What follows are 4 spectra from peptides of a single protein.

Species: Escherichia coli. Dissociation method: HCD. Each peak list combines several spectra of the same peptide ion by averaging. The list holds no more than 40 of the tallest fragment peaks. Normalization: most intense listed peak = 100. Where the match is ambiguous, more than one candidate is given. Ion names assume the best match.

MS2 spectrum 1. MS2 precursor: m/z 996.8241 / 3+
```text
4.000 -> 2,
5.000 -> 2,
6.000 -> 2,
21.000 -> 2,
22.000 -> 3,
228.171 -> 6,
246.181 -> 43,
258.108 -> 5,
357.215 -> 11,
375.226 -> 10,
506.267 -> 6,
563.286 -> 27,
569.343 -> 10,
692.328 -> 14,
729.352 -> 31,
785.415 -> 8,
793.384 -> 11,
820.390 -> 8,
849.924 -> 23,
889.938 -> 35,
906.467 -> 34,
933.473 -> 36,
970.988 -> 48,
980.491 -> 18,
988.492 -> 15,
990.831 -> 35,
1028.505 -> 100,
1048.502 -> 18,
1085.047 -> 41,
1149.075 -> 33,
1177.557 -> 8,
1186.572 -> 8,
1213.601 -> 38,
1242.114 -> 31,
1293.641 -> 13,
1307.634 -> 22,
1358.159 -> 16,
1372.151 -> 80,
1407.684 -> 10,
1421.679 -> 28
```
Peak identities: 246.181: y_2 +VK | 375.226: y_3 +E | 506.267: y_4 +M | 563.286: y_5 +G | 692.328: y_6 +E | 820.390: y_7 +Q | 933.473: y_8 +L | 1048.502: y_9 +N(+0.98) | 1177.557: y_10 +E | 569.343: b_5 | 785.415: b_7 +SE | 1186.572: b_11 | 729.352: b_13++ +RD | 793.384: b_14++ +Q | 849.924: b_15++ +L | 906.467: b_16++ +L | 970.988: b_17++ +E | 1028.505: b_18++ +N(+0.98) | 1085.047: b_19++ +L | 1149.075: b_20++ +Q | 1213.601: b_21++ +E | 1242.114: b_22++ +G | 1307.634: b_23++ +M | 1372.151: b_24++ +E | 1421.679: b_25++ +V | 228.171: y_2-H2O | 357.215: y_3-H2O | 1407.684: y_25-H2O++ | 990.831: precursor-H2O+++ | 258.108: internal-QE
Top hit: RAVIESENSAERDQLLEN(+0.98)LQEGMEVK 0.99

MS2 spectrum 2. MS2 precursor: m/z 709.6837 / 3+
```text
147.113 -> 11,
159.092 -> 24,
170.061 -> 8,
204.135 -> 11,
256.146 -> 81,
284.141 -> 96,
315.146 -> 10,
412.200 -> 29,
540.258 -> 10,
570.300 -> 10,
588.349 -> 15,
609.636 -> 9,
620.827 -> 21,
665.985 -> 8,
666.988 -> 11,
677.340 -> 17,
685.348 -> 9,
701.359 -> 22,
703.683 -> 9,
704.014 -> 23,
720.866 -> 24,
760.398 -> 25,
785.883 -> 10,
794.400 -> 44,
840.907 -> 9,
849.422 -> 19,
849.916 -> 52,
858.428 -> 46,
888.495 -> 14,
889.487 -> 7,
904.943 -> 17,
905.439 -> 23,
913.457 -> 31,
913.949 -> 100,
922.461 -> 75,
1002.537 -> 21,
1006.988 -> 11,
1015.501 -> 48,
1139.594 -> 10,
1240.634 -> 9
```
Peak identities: 147.113: y_1 +K | 204.135: y_2 +G | 588.349: y_5 +RVE | 760.398: y_7 +GD | 888.495: y_8 +K | 1002.537: y_9 +N | 1139.594: y_10 +H | 570.300: y_10++ | 1240.634: y_11 +T | 620.827: y_11++ | 685.348: y_12++ +E | 720.866: y_13++ +A | 794.400: y_14++ +F | 858.428: y_15++ +Q | 922.461: y_16++ +Q | 1015.501: y_17++ +W | 677.340: y_17+++ | 284.141: b_2 +PW | 412.200: b_3 +Q | 540.258: b_4 +Q | 785.883: y_14-NH3++ | 849.422: y_15-H2O++ | 849.916: y_15-NH3++ | 913.457: y_16-H2O++ | 913.949: y_16-NH3++ | 1006.988: y_17-NH3++ | 256.146: a_2 | 703.683: precursor-H2O+++ | 704.014: precursor-NH3+++ | 315.146: internal-WQ | 159.092: imm. W | 889.487: y_8 iso1
Top hit: PWQQFAETHNKGDRVEGK 0.99

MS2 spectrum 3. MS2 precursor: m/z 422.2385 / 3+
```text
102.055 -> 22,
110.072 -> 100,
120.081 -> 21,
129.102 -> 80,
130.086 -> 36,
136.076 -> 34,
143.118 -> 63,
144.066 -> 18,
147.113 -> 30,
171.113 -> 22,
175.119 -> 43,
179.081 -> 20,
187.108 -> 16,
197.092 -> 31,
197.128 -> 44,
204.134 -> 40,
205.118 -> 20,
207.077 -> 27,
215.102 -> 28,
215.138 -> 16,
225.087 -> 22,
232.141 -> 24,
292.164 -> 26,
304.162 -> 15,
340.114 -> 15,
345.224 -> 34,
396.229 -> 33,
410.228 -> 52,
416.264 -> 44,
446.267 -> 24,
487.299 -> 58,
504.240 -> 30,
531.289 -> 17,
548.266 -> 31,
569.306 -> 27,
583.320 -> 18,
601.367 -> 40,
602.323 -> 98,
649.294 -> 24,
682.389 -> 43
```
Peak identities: 147.113: y_1 +K | 204.134: y_2 +G | 583.320: y_5 +HLE | 292.164: y_5++ | 197.128: b_2 +PV | 569.306: b_5 +RDT | 682.389: b_6 +L | 410.228: b_7++ +H | 531.289: b_9++ +LE | 129.102: y_1-H2O | 130.086: y_1-NH3 | 187.108: y_2-NH3 | 102.055: imm. E | 110.072: imm. H
Top hit: PVRDTLHLEGK 0.99

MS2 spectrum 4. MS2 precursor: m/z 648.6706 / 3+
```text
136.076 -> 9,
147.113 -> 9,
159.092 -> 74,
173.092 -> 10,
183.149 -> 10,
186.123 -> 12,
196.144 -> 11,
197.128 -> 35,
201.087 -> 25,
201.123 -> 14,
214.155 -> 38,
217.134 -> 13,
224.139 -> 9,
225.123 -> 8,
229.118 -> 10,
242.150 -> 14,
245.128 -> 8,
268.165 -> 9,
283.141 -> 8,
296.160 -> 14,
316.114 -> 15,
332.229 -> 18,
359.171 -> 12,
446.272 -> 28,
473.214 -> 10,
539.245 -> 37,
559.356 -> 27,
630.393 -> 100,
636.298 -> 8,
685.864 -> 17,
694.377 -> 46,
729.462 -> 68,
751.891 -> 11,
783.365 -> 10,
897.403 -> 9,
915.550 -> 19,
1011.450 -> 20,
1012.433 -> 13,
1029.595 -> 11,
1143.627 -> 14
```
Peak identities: 332.229: y_3 +KKG | 446.272: y_4 +N | 559.356: y_5 +L | 630.393: y_6 +A | 729.462: y_7 +V | 1143.627: y_10 +NNW | 694.377: y_12++ +PF | 751.891: y_13++ +D | 242.150: b_2 +QL | 186.123: y_2-H2O | 685.864: y_12-NH3++ | 224.139: b_2-H2O | 225.123: b_2-NH3 | 296.160: b_3-NH3 | 539.245: b_5-H2O | 636.298: b_6-H2O | 783.365: b_7-H2O | 897.403: b_8-H2O | 1011.450: b_9-H2O | 1012.433: b_9-NH3 | 214.155: a_2 | 173.092: internal-AE-CO | 201.087: internal-AE | 217.134: internal-PF-CO | 245.128: internal-PF | 316.114: internal-AED | 359.171: internal-PFN | 473.214: internal-PFNN | 159.092: imm. W
Top hit: QLAEDPFNNWVALNKKG 0.99

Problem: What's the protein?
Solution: Small ribosomal subunit protein bS1 (rpsA, P0AG67).

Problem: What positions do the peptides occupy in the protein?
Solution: PVRDTLHLEGK (140-150), RAVIESENSAERDQLLENLQEGMEVK (171-196), PWQQFAETHNKGDRVEGK (353-370), QLAEDPFNNWVALNKKG (435-451).

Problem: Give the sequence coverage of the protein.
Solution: Covered residues: 72/557 (13%).